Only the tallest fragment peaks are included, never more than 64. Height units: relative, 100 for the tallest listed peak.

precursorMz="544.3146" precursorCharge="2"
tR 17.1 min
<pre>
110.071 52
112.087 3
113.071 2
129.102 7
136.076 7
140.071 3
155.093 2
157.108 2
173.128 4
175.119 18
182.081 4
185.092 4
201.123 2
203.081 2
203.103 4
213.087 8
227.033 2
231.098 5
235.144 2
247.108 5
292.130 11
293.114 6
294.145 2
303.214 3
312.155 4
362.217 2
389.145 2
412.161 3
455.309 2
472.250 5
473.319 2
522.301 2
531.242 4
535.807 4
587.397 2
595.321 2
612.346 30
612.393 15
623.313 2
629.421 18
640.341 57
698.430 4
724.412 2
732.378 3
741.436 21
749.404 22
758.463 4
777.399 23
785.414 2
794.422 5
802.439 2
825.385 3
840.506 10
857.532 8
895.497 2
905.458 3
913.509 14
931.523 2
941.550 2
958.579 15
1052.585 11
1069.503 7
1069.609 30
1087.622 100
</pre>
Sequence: ETVEGLRKR, very strong
Mods: none | Molecular formula: C45H82N16O15 | Error: +0.1 ppm | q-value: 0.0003 | Protein match: Midnolin (MIDN, Q504T8) | Position in protein: 51-59 | Species: Homo sapiens | Stretches of unproven order: G5-R7
Assignments: 112.087 [R-NH3 immonium]; 157.108 [y1-H2O]; 175.119 [y1]; 203.103 [a2]; 213.087 [b2-H2O]; 231.098 [b2]; 303.214 [y2]; 312.155 [b3-H2O]; 455.309 [internal-GLRK]; 612.393 [y5-NH3]; 629.421 [y5]; 741.436 [y6-NH3]; 758.463 [y6]; 785.414 [b7]; 840.506 [y7-NH3]; 857.532 [y7]; 895.497 [b8-H2O]; 913.509 [b8]; 941.550 [y8-NH3]; 958.579 [y8]; 1087.622 [p]
Probable co-eluting peptide: REVSPAHQY [z=2] - 182.081 [y1]; 472.250 [b4]; 640.341 [b6]; 777.399 [b7]; 905.458 [b8]

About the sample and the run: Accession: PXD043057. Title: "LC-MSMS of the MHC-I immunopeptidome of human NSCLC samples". Origin (species): Homo sapiens. Recorded for this sample: material: lung tumor tissue; clinical group: non-small cell lung carcinoma; extract: MHC class I immunoprecipitation (W6/32), eluted peptides. Take into account that no protease digestion was applied to these peptides. These spectra were measured on orbitrap.